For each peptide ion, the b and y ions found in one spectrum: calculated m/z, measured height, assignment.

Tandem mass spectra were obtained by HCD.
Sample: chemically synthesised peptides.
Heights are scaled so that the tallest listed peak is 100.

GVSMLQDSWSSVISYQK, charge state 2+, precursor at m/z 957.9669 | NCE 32
[525.267, 100.0] (y4)
[911.483, 53.0] (y8)
[1299.622, 53.0] (y11)
[244.129, 52.0] (b3)
[638.351, 50.0] (y5)
[1184.595, 36.0] (y10)
[1427.680, 29.0] (y12)
[824.451, 28.0] (y7)
[1097.563, 28.0] (y9)
[438.235, 27.0] (y3)
[275.171, 19.0] (y2)
[375.170, 17.0] (b4)
[488.254, 16.0] (b5)
[737.419, 14.0] (y6)
[1540.764, 13.0] (y13)
[157.097, 11.0] (b2)
[147.113, 9.0] (y1)
[616.312, 5.0] (b6)
[731.339, 5.0] (b7)
[818.371, 4.0] (b8)
[714.344, 1.0] (y12^2+)
[770.886, 1.0] (y13^2+)

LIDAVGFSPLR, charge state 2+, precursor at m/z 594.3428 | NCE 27
[676.378, 100.0] (y6)
[961.510, 75.0] (y9)
[775.446, 30.0] (y7)
[227.175, 23.0] (b2)
[342.202, 23.0] (b3)
[413.239, 23.0] (b4)
[846.483, 15.0] (y8)
[619.356, 14.0] (y5)
[472.288, 13.0] (y4)
[385.256, 10.0] (y3)
[512.308, 7.0] (b5)
[1074.594, 3.0] (y10)
[175.119, 2.0] (y1)
[388.227, 1.0] (y7^2+)
[569.329, 1.0] (b6)

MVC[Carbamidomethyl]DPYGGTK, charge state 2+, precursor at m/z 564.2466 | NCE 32
[622.320, 100.0] (y6)
[897.377, 86.0] (y8)
[737.346, 25.0] (y7)
[231.116, 21.0] (b2)
[996.445, 18.0] (y9)
[362.203, 15.0] (y4)
[147.113, 9.0] (y1)
[525.267, 8.0] (y5)
[880.333, 7.0] (b8)
[449.192, 5.0] (y8^2+)
[391.147, 4.0] (b3)

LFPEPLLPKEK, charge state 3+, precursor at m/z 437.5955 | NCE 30
[824.524, 100.0] (y7)
[501.303, 80.0] (y4)
[412.766, 59.0] (y7^2+)
[614.387, 25.0] (y5)
[261.160, 17.0] (b2)
[525.813, 14.0] (y9^2+)
[727.471, 10.0] (y6)
[147.113, 7.0] (y1)
[276.155, 7.0] (y2)
[404.250, 6.0] (y3)
[953.567, 6.0] (y8)
[251.155, 5.0] (y4^2+)
[599.348, 2.0] (y10^2+)
[307.697, 1.0] (y5^2+)
[697.392, 1.0] (b6)

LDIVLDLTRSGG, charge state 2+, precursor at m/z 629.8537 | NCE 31
[818.437, 100.0] (y8)
[705.353, 69.0] (y7)
[342.202, 58.0] (b3)
[917.505, 47.0] (y9)
[229.118, 27.0] (b2)
[590.326, 27.0] (y6)
[441.271, 23.0] (b4)
[477.242, 19.0] (y5)
[1030.589, 10.0] (y10)
[376.194, 9.0] (y4)
[1145.616, 8.0] (y11)
[669.382, 4.0] (b6)
[220.093, 3.0] (y3)
[554.355, 3.0] (b5)
[573.312, 3.0] (y11^2+)
[1039.615, 3.0] (b9)
[409.722, 1.0] (y8^2+)

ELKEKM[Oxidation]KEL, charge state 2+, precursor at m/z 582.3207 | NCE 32
[516.773, 100.0] (b8^2+)
[461.257, 95.2] (y7^2+)
[243.134, 83.3] (b2)
[517.799, 53.6] (y8^2+)
[921.507, 53.6] (y7)
[793.412, 47.6] (y6)
[452.252, 41.7] (b7^2+)
[664.370, 32.2] (y5)
[389.239, 26.2] (y3)
[903.497, 23.8] (b7)
[536.275, 22.6] (y4)
[775.402, 16.7] (b6)
[132.102, 15.5] (y1)
[500.271, 14.3] (b4)
[261.145, 9.5] (y2)
[371.229, 8.3] (b3)
[628.366, 8.3] (b5)

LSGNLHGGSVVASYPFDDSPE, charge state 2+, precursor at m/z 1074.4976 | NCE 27
[245.113, 100.0] (y2)
[806.320, 73.0] (y7)
[1342.675, 35.0] (b14)
[1021.543, 26.0] (b11)
[1092.580, 22.0] (b12)
[332.145, 16.0] (y3)
[1179.612, 15.0] (b13)
[969.384, 14.0] (y8)
[922.474, 12.0] (b10)
[1903.882, 10.0] (b19)
[622.331, 7.0] (b6)
[952.445, 6.0] (b19^2+)
[823.406, 5.0] (b9)
[1056.416, 5.0] (y9)
[1127.453, 4.0] (y10)
[1586.796, 4.0] (b16)
[1816.850, 4.0] (b18)
[148.060, 2.0] (y1)
[679.352, 2.0] (b7)
[736.374, 2.0] (b8)
[908.929, 2.0] (b18^2+)
[1000.971, 2.0] (b20^2+)
[1226.521, 2.0] (y11)
[1701.823, 2.0] (b17)
[447.172, 1.0] (y4)
[709.268, 1.0] (y6)
[851.415, 1.0] (b17^2+)

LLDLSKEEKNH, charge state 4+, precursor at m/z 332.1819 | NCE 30
[156.077, 100.0] (y1)
[436.217, 80.0] (y7^2+)
[550.273, 60.0] (y9^2+)
[656.300, 46.0] (y5)
[492.759, 36.0] (y8^2+)
[270.120, 34.0] (y2)
[392.701, 30.0] (y6^2+)
[527.257, 24.0] (y4)
[871.427, 22.0] (y7)
[398.215, 15.0] (y3)
[784.395, 15.0] (y6)
[342.202, 9.0] (b3)
[227.175, 6.0] (b2)
[264.132, 2.0] (y4^2+)
[291.147, 2.0] (y7^3+)